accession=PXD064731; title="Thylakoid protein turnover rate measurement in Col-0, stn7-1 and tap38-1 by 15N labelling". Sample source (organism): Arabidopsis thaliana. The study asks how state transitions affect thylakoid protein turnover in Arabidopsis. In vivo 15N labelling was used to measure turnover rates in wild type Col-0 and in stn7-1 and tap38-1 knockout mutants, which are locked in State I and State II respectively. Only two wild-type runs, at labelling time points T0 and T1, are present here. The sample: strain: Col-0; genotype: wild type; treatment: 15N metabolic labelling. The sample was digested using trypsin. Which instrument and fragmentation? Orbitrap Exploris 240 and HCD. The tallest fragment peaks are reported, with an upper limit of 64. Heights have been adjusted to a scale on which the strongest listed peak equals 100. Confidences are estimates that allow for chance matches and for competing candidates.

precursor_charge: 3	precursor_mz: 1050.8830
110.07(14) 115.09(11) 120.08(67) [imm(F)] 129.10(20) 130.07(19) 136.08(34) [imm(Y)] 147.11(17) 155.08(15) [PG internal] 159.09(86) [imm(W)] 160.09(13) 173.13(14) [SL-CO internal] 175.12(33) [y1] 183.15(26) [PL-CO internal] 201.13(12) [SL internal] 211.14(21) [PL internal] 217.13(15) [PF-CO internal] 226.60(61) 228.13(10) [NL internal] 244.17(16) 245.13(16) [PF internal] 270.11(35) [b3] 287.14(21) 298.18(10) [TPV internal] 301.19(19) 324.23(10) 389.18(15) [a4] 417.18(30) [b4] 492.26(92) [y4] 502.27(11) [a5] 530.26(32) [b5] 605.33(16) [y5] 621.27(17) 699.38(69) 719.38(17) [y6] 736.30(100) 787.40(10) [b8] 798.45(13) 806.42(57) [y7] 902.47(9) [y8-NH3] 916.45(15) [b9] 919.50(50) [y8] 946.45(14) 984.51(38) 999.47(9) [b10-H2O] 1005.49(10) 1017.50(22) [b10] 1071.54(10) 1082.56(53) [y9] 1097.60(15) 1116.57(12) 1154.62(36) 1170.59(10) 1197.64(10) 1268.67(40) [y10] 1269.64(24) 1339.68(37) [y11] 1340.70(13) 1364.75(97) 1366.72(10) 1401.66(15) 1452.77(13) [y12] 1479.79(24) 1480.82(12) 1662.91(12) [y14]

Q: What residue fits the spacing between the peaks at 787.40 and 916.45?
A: The difference is 129.05, which corresponds to glutamate (E), residue mass 129.04.

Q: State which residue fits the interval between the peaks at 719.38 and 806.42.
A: The peaks are 87.04 apart, matching serine (S) with residue mass 87.03.

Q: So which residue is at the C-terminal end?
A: Arginine, symbol R.

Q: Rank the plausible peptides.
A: GDPFIGSLETPVTSSPLIAWYLSNLPGYR 0.99